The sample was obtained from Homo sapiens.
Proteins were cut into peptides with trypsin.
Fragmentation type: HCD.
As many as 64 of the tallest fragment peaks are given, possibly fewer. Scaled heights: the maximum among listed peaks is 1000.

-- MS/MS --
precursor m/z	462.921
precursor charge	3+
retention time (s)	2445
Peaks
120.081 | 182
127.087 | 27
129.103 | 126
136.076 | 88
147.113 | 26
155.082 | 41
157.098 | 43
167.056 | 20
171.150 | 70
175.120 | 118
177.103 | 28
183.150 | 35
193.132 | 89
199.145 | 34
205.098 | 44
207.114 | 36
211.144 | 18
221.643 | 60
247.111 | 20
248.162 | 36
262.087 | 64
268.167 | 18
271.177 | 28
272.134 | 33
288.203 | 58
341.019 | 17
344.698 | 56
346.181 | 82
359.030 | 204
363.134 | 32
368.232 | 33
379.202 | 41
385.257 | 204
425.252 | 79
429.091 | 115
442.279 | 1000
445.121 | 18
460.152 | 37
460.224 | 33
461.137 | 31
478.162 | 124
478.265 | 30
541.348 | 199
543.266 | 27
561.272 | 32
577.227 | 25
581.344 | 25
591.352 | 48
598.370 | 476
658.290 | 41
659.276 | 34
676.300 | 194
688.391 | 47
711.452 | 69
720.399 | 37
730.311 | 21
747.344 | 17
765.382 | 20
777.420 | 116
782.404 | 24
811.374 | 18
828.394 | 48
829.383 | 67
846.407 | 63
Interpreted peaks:
175.120: y1
288.203: y2
385.257: y3
193.132: y3²⁺
442.279: y4
221.643: y4²⁺
541.348: y5
271.177: y5²⁺
598.370: y6
711.452: y7
199.145: b2
346.181: b3
460.224: b4
561.272: b5
676.300: b6
846.407: b8
368.232: y3-NH3
425.252: y4-NH3
581.344: y6-NH3
543.266: b5-H2O
658.290: b6-H2O
659.276: b6-NH3
782.404: b8-CH4SO
828.394: b8-H2O
829.383: b8-NH3
171.150: a2
127.087: int GP-CO
129.103: int GV-CO
155.082: int GP
157.098: int GV
183.150: int PI-CO
211.144: int PI
247.111: int VM(ox)
262.087: int M(ox)N
268.167: int GPI
363.134: int M(ox)NT
478.162: int M(ox)NTD
Call: VVM(ox)NTDLGVGPIR 99%
Backbone bonds with an ion: 11 of 12
Source protein: Trafficking protein particle complex subunit 1 (TRAPPC1, Q9Y5R8)
Species: Homo sapiens
Order taken from the database: none